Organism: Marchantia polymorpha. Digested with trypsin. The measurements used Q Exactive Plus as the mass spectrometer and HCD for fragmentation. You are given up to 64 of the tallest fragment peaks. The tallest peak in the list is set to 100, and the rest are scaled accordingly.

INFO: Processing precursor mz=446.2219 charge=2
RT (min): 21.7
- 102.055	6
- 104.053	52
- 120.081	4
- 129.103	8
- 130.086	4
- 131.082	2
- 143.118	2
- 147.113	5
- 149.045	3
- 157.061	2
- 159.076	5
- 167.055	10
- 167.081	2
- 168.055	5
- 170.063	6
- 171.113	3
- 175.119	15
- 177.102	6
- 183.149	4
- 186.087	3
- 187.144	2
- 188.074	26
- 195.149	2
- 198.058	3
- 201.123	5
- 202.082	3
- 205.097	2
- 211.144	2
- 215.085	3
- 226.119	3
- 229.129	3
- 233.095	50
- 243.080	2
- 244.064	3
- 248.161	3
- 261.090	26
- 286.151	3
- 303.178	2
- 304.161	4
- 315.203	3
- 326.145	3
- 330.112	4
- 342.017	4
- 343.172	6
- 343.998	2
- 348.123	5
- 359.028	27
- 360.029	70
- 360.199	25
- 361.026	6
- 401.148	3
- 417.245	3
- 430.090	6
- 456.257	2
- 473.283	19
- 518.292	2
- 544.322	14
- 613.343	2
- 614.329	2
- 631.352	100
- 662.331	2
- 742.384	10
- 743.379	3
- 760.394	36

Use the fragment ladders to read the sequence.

The precursor is at m/z 446.2219, its charge is 2+, and its neutral mass is 890.429 Da.

The y-ion series, read from the C-terminus, with a start of 19.018 (water plus a proton):
y1 175.119: +156.101 = R
y2 303.178: +128.059 = Q
y3 360.199: +57.021 = G
y4 473.283: +113.084 = L/I
y5 544.322: +71.039 = A
y6 631.352: +87.030 = S
y7 760.394: +129.042 = E
Going from the last y ion to the whole peptide (MH+): 131.04 = M

We read the b series from the N-terminus, starting from a proton (1.007):
b2 261.090: +260.083 = a gap, perhaps E + M
b3 348.123: +87.033 = S

Calculated mass 890.428 Da; matched peptide MESALGQR. The ladders do not distinguish L from I.

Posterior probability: 99%
Assigned peaks: y6 (631.352) | Imm-M (104.053) | a2 (233.095) | y7 (760.394) | b2 (261.090) | y3 (360.199) | y4 (473.283) | y1 (175.119) | y5 (544.322) | y7-H2O (742.384) | Imm-E (102.055) | y3-NH3 (343.172) | b3 (348.123) | int. SA (159.076) | b3-H2O (330.112) | int. LG (171.113) | y2-NH3 (286.151) | int. GQ (186.087) | b4-H2O (401.148) | int. LG-CO (143.118) | y6-NH3 (614.329) | y4-NH3 (456.257) | int. SA-CO (131.082) | b2-H2O (243.080) | y6-H2O (613.343) | y2 (303.178)